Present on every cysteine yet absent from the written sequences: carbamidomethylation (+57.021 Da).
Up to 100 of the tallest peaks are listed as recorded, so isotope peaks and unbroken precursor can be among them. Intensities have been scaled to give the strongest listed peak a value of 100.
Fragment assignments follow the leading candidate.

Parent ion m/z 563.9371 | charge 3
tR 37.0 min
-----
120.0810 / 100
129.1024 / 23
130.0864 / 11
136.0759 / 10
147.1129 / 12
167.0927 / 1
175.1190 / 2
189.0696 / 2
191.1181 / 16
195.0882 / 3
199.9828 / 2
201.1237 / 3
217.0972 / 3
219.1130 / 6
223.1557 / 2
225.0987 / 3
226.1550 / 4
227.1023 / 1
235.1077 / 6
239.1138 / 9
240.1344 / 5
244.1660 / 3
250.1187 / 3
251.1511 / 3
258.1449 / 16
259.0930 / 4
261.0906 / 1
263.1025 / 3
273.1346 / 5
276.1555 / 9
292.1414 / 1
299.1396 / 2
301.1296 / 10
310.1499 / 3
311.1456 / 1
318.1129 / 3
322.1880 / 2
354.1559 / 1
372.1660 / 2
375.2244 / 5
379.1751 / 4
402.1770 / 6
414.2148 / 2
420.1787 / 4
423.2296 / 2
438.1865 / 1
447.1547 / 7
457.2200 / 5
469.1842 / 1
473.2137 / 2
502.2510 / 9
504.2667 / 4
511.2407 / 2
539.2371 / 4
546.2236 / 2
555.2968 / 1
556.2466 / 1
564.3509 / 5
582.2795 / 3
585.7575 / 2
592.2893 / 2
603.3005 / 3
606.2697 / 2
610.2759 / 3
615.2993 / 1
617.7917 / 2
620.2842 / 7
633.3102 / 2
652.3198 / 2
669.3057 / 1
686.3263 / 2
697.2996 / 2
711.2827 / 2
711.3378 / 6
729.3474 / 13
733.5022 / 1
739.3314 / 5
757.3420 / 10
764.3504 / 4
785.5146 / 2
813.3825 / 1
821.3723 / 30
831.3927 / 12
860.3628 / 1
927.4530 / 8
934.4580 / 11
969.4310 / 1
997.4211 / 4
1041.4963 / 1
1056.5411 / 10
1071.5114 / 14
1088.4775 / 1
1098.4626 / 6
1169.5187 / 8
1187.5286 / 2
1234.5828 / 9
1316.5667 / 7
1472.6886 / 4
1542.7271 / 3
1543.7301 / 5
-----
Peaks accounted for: immonium F at 120.0810; y1-H2O at 129.1024; y1-NH3 at 130.0864; y1 at 147.1129; a2 at 235.1077; y2-H2O at 258.1449; b2 at 263.1025; y2 at 276.1555; int. FSH-H2O at 354.1559; int. FSH at 372.1660; y4 at 502.2510; int. PKPMT at 555.2968; int. PMTPE at 556.2466; y5 at 603.3005; y7-H2O at 813.3825; y7 at 831.3927; y9 at 1056.5411; y13 at 1542.7271
First choice: FDFSHPKPMTPEEK
Confidence in the match: 99%
Modified residues: none | Chemical formula: C77H112N18O23S | Error: +1.6 ppm | Intensity explained: 39% | Cleavages seen: 8 of 13 | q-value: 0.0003 | Neutral mass: 1688.789 Da | Residues whose order the peaks leave open: F3-H5, P6-K7, P8-M9, P11-E12
Probable co-eluting peptide: FATHYHIGMEEVEK (3+, m/z 564.27): b2 at 219.1130; y3 at 375.2244; b4 at 457.2200; y4 at 504.2667; b5 at 620.2842; y5 at 633.3102; b6 at 757.3420; y6 at 764.3504; y7 at 821.3723; b8 at 927.4530; y8 at 934.4580; y9 at 1071.5114; b10 at 1187.5286; y10 at 1234.5828; b11 at 1316.5667; y12 at 1472.6886; y13 at 1543.7301

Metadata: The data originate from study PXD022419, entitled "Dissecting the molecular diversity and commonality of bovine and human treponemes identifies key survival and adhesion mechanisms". Conditions of this sample: organism: Treponema phagedenis; material: cell pellet. The enzyme used for digestion was trypsin. Instrument | Q Exactive.